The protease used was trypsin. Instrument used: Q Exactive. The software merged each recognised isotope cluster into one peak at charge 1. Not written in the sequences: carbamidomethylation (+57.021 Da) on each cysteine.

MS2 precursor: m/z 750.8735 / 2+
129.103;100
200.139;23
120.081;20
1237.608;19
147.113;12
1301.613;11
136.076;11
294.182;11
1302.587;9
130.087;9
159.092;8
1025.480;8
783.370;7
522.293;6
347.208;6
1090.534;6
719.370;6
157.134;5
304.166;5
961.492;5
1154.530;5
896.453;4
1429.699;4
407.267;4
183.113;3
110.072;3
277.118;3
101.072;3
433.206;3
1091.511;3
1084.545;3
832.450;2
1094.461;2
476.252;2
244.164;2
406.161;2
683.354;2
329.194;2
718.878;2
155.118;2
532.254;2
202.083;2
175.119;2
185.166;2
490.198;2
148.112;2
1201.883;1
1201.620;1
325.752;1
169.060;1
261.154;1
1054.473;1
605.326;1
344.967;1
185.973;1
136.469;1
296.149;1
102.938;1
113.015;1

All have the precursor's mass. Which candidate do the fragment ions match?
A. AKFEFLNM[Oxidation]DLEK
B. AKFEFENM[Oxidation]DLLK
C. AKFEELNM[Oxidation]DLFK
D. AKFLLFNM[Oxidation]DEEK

Answer: C

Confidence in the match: confident
Peak labels: 129.10 (y1-H2O), 200.14 (b2), 120.08 (immonium F), 1237.61 (y10-CH4SO), 147.11 (y1), 1301.61 (y10), 294.18 (y2), 130.09 (y1-NH3), 783.37 (y6), 522.29 (y4), 347.21 (b3), 719.37 (y6-CH4SO), 1154.53 (y9), 896.45 (y7), 1429.70 (y11), 407.27 (y3), 183.11 (b2-NH3), 476.25 (b4), 406.16 (int. FEE), 329.19 (b3-H2O), 718.88 (p-CH4SO++), 490.20 (int. LNM[Oxidation]D), 605.33 (y5-CH4SO)